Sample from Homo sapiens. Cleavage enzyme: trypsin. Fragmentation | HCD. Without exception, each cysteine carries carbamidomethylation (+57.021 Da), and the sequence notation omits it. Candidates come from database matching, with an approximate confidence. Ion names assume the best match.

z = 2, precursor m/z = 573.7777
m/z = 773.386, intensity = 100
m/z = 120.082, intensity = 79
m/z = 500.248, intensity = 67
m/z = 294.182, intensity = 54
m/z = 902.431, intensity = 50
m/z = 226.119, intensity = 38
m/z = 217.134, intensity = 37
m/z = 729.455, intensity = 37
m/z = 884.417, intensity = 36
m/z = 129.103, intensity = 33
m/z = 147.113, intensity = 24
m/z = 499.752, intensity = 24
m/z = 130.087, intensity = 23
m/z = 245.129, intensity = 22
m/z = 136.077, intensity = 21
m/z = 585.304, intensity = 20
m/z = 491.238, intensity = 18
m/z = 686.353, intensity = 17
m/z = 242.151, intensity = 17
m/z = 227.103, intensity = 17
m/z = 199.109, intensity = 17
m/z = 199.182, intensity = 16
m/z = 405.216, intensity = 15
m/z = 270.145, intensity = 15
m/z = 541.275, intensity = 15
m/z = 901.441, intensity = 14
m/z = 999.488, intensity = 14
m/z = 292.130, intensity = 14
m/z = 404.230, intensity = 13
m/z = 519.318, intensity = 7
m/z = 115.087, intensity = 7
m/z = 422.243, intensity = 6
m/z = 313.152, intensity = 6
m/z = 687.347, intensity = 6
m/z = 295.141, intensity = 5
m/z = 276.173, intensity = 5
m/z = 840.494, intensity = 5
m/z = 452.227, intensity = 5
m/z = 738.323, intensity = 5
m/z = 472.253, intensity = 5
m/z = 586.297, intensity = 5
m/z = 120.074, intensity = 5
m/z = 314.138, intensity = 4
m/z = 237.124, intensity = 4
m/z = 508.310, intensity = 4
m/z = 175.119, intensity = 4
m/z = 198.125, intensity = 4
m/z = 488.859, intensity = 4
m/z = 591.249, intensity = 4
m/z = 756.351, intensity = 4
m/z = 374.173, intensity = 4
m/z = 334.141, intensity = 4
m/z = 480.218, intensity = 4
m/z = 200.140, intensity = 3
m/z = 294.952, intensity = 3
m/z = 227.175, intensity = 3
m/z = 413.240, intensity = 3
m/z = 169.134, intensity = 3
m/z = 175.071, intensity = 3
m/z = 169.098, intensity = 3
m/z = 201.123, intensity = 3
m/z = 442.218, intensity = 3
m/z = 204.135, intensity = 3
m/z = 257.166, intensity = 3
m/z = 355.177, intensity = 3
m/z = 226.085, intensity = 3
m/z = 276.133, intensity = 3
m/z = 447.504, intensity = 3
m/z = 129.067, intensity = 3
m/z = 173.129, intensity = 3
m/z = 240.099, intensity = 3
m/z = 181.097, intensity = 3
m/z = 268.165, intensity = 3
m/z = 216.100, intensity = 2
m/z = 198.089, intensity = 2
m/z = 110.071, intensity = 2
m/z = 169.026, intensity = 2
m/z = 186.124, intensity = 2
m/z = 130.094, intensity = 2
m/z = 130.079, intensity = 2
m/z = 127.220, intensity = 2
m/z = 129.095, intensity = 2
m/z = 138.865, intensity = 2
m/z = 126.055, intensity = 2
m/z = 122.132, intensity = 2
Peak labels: [(147.113, "y1"), (294.182, "y2"), (422.243, "y3"), (585.304, "y4"), (686.353, "y5"), (773.386, "y6"), (902.431, "y7"), (999.488, "y8"), (500.248, "y8++"), (245.129, "b2"), (374.173, "b3"), (129.103, "y1-H2O"), (130.087, "y1-NH3"), (276.173, "y2-H2O"), (404.230, "y3-H2O"), (405.216, "y3-NH3"), (756.351, "y6-NH3"), (884.417, "y7-H2O"), (491.238, "y8-H2O++"), (217.134, "a2"), (199.109, "internal PQ[Deamidated]-CO"), (227.103, "internal PQ[Deamidated]"), (276.133, "internal QF"), (292.130, "internal YQ"), (314.138, "internal PQ[Deamidated]S"), (120.082, "Imm-F"), (136.077, "Imm-Y")]
Peptide call: FPQ[Deamidated]STYQFK
How sure: very strong
Calculated mass: 1145.5393 Da | Mass error: +1.3 ppm | Matched intensity: 67% | Organism: Homo sapiens